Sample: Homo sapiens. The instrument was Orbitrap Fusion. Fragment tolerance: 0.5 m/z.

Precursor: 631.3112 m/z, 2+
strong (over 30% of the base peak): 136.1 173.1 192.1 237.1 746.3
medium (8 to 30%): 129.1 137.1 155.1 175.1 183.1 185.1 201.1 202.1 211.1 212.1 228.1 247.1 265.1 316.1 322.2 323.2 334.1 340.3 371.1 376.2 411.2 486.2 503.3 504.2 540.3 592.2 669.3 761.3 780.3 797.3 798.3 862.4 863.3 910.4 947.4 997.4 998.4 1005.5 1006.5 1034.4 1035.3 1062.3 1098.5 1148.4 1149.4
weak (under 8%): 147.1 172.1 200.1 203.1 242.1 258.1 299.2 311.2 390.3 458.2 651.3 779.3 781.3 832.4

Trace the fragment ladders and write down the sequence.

The precursor ion at m/z 631.3112 carries charge 2+, so its neutral mass is 1260.608 Da.

y ions in order from the C-terminus, measured from water plus a proton (19.018):
y? 155.1: +136.1 = residues not identified by this step
y? 212.1: +57.0 = G
y? 340.3: +128.2 = K/Q
y? 411.2: +70.9 = A
y? 540.3: +129.1 = E
y? 669.3: +129.0 = E
y? 797.3: +128.0 = K/Q
y? 910.4: +113.1 = L/I
y? 997.4: +87.0 = S
y? 1098.5: +101.1 = T
Remainder from the last y ion to MH+: 163.1 = Y

These steps get as far as YTSL(K/Q)EEA(K/Q)G[136.1], leaving the gaps open. L stands for leucine or isoleucine, which have the same mass.

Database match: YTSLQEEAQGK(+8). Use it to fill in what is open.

The gap of 136.1 is K(+8), calculated 136.109.
Peptide mass: 1260.608 Da (calculated).

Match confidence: 99%
Fragment matches: 237.1 a2, 997.4 y9, 669.3 y6, 780.3 y7-NH3, 411.2 y4, 265.1 b2, 334.1 b3-H2O, 797.3 y7, 212.1 y2, 998.4 y9 M+1, 247.1 b2-H2O, 155.1 y1, 340.3 y3, 540.3 y5, 910.4 y8, 798.3 y7 M+1, 322.2 y3-H2O, 1098.5 y10, 781.3 y7-NH3 M+1, 390.3 y7-H2O++, 779.3 y7-H2O, 651.3 y6-H2O